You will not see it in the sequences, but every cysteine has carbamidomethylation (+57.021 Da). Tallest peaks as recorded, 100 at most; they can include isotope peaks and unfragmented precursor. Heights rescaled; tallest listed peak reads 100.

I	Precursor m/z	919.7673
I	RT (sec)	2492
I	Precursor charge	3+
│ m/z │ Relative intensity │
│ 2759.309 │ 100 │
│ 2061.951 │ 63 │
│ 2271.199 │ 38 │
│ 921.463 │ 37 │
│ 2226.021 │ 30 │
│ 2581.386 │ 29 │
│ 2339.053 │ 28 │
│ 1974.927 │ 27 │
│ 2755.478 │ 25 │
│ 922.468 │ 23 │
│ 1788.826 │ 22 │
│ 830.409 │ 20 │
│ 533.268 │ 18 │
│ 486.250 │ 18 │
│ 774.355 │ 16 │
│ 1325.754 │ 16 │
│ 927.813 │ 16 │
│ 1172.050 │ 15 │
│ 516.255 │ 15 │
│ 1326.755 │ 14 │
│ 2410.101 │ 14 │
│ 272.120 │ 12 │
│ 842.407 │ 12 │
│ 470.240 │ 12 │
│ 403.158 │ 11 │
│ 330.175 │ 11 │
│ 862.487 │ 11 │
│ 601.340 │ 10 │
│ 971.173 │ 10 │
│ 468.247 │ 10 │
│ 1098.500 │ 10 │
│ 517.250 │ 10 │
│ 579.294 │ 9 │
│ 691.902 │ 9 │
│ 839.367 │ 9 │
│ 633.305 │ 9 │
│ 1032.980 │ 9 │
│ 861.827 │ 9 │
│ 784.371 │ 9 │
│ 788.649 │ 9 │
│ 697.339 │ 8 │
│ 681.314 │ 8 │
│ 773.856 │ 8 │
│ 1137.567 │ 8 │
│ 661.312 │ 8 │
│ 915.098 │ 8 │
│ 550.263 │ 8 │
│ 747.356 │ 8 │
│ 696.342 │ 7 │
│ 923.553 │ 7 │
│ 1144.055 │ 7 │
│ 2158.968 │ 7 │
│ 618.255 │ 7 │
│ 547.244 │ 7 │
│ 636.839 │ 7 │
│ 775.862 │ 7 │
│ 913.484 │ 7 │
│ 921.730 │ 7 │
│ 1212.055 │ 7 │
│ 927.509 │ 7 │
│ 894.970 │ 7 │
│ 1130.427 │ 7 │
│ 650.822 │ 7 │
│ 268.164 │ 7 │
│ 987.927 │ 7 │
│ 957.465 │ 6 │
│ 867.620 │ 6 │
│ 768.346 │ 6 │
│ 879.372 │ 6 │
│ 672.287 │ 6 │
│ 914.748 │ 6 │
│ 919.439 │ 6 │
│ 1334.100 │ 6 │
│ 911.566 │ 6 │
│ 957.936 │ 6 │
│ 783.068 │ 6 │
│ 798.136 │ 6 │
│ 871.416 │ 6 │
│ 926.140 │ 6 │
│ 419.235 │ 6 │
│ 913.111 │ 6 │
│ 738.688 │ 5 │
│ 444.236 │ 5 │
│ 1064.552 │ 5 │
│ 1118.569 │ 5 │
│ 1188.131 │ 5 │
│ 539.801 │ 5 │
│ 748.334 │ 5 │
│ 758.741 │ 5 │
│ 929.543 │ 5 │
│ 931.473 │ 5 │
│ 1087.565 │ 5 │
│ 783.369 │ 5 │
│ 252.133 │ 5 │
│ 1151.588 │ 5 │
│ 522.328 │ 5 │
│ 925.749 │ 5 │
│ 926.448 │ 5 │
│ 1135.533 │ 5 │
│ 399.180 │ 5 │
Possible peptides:
  FSLANYSWELPEGGAPHGEDPLDGAK - probable
PTMs: none; Formula: C124H177N31O41; Explained intensity: 25%; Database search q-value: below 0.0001; Species: Caulobacter vibrioides; Order not shown by the fragments: F1-L3, P11-A15, P16-G18, E19-K26
Peak identities: 330.18 b3-H2O | 419.24 b4 | 486.25 y5-NH3 | 516.26 b5-NH3 | 533.27 b5 | 696.34 b6 | 697.34 y7-H2O | 773.86 y16^2+ | 783.37 b7 | 830.41 y17^2+ | 957.47 b18^2+ | 1098.50 b9 | 1135.53 y11 | 1788.83 y18 | 1974.93 y19 | 2061.95 y20 | 2339.05 y22 | 2410.10 y23

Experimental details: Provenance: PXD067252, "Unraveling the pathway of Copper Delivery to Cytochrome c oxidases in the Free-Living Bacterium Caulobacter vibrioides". This sample is of Caulobacter vibrioides NA1000 origin. Experimental condition: strain: NA1000; material: whole cells. The proteins underwent trypsin digestion. The spectra were recorded on timsTOF Pro.